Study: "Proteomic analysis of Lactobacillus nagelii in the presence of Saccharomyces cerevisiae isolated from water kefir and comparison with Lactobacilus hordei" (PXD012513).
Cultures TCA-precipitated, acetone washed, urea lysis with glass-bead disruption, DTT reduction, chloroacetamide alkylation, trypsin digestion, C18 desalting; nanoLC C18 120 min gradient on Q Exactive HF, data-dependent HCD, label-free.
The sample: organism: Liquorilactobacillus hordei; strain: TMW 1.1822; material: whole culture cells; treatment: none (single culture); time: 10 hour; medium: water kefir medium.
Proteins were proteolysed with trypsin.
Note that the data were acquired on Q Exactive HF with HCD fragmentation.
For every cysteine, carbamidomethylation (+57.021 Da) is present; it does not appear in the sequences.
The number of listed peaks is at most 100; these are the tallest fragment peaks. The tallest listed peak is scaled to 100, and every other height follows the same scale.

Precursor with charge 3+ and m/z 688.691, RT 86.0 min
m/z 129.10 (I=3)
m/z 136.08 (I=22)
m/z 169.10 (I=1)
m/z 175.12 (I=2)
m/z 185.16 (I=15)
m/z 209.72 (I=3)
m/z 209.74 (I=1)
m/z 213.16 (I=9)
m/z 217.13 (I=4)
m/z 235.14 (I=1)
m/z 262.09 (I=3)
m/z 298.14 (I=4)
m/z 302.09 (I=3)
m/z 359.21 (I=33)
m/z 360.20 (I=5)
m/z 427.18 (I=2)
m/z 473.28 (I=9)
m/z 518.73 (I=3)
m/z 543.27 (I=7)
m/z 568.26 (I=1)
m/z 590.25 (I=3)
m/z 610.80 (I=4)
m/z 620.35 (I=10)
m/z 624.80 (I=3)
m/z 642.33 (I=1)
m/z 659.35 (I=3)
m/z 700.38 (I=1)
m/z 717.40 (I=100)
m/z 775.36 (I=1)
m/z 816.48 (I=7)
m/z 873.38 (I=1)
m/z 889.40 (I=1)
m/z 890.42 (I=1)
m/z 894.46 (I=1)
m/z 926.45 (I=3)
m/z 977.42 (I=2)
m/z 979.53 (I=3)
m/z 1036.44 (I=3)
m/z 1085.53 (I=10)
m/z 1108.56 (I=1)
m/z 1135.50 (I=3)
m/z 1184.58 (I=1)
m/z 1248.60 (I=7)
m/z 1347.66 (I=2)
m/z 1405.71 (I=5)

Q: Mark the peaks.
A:
| m/z | ion |
|---|---|
| 175.12 | y1 |
| 473.28 | y4 |
| 620.35 | y5 |
| 717.40 | y6 |
| 359.21 | y6++ |
| 816.48 | y7 |
| 979.53 | y8 |
| 1405.71 | y12 |
| 926.45 | y16++ |
| 213.16 | b2 |
| 360.20 | b3 |
| 659.35 | b6 |
| 1085.53 | b10 |
| 543.27 | b10++ |
| 1248.60 | b11 |
| 624.80 | b11++ |
| 1347.66 | b12 |
| 700.38 | y6-NH3 |
| 610.80 | y10-NH3++ |
| 894.46 | y16-CH4SO++ |
| 642.33 | b6-NH3 |
| 185.16 | a2 |
| 169.10 | internal PA |
| 262.09 | internal M[Oxidation]N |
| 298.14 | internal PAE |
| 427.18 | internal PAEE |
| 590.25 | internal PAEEY |
| 136.08 | imm Y |

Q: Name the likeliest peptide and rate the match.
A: {"IVM[Oxidation]NGKPAEEYVPFANLR": "99%"}

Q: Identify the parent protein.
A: Small ribosomal subunit protein uS9 (rpsI, A0A3Q8CX02, Liquorilactobacillus hordei), residues 28 to 45.